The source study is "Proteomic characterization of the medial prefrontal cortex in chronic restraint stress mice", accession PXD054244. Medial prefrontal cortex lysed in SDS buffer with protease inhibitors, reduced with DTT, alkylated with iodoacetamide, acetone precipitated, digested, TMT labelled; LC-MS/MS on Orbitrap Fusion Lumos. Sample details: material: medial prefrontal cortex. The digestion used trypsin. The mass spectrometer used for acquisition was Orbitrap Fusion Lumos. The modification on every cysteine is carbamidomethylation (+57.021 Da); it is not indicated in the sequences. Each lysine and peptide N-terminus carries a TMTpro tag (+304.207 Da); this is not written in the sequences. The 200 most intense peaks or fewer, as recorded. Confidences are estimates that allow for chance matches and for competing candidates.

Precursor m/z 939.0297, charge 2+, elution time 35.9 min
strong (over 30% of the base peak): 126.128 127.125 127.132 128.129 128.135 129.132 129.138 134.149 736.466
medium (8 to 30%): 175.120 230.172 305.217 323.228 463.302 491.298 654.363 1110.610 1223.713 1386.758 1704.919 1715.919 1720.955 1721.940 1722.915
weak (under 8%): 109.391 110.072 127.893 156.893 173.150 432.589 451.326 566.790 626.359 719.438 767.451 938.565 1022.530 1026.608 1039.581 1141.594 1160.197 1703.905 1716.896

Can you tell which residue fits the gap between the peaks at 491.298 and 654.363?
Difference 163.065, in line with tyrosine (Y) (residue mass 163.063).

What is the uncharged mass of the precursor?
Subtract 1.00728 from the m/z and multiply the result by 2: 1876.045 Da.

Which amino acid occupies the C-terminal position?
Arginine, i.e. R.

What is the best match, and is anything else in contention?
WYLATSDKER - 0.99

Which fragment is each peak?
175.120 is y1, 736.466 is y3, 1039.581 is y6, 1110.610 is y7, 1223.713 is y8, 1386.758 is y9, 491.298 is b1, 654.363 is b2, 767.451 is b3, 1141.594 is b7, 719.438 is y3-NH3, 463.302 is a1, 626.359 is a2, 305.217 is tag ion, 126.128 is reporter ion, 127.125 is reporter ion, 127.132 is reporter ion, 128.129 is reporter ion, 128.135 is reporter ion, 129.132 is reporter ion, 129.138 is reporter ion, 134.149 is reporter ion